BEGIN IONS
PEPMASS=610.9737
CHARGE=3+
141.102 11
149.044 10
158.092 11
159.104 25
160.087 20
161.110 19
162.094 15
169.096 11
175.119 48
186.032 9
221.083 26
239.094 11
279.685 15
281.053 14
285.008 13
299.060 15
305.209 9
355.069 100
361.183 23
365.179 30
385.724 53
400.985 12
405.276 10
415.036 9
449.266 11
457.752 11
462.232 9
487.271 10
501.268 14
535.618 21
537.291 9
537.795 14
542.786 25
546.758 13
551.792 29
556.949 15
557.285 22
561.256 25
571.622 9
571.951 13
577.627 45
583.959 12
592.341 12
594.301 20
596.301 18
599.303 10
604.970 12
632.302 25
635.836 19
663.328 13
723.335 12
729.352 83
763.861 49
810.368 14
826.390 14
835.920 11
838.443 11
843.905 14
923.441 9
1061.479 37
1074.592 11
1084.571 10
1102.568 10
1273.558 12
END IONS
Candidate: [iTRAQ8plex]-PRPDGSSTPAAEGER - 0.90
PTMs: an iTRAQ 8-plex tag on the N-terminus
Calculated mass: 1829.9175 Da
Precursor mass error: -9.9 ppm
Bond coverage: 9 of 14
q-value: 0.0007
Precursor neutral mass: 1829.899 Da
Peak annotations: 158.092 y1-NH3, 175.119 y1, 279.685 b2²⁺, 305.209 tag ion, 361.183 y3, 365.179 y7²⁺, 385.724 b4²⁺, 457.752 b6²⁺, 501.268 b7²⁺, 542.786 b8-H2O²⁺, 551.792 b8²⁺, 561.256 y5, 604.970 parent-H2O³⁺, 632.302 y6, 635.836 b10²⁺, 729.352 y7, 1061.479 y11, 1084.571 b8-H2O, 1102.568 b8, 1273.558 y13

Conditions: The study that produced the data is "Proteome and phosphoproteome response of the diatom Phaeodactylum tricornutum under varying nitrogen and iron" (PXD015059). The sample was taken from Phaeodactylum tricornutum. The sample: material: cells. The digesting enzyme was trypsin. These spectra were measured on LTQ Orbitrap Velos.